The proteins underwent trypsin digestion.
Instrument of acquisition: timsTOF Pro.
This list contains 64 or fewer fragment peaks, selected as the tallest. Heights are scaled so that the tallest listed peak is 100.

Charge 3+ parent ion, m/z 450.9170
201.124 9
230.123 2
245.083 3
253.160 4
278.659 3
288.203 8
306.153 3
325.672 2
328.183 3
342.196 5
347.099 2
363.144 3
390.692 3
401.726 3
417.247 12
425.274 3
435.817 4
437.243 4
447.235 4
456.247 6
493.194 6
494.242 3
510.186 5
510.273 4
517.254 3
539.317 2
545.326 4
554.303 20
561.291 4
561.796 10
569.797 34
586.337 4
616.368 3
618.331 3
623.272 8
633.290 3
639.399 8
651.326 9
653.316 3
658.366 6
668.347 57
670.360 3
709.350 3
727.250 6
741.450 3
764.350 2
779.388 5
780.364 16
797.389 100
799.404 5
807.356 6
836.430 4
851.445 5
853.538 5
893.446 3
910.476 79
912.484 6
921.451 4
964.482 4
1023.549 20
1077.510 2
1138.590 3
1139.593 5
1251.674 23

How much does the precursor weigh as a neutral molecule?
1349.729 Da; that is (m/z − 1.00728) times 3.

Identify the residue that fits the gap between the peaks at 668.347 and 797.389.
A difference of 129.042 is observed; it matches glutamate (E), residue mass 129.043.

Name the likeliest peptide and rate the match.
VLDLLENHEIR
ID confidence: 99%
Also possible: n/a

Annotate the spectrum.
y2 = 288.203, y5-H2O 2+ = 325.672, b3 = 328.183, y6-NH3 2+ = 390.692, y3 = 417.247, y7-NH3 2+ = 447.235, y4 = 554.303, y9-NH3 2+ = 561.291, y9 2+ = 569.797, y5-NH3 = 651.326, y5 = 668.347, y6-H2O = 779.388, y6-NH3 = 780.364, y6 = 797.389, y7-NH3 = 893.446, y7 = 910.476, y8 = 1023.549, y9 = 1138.590, y10 = 1251.674

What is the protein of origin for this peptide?
Threonine--tRNA ligase (thrS, A5FP01), residues 563 to 573.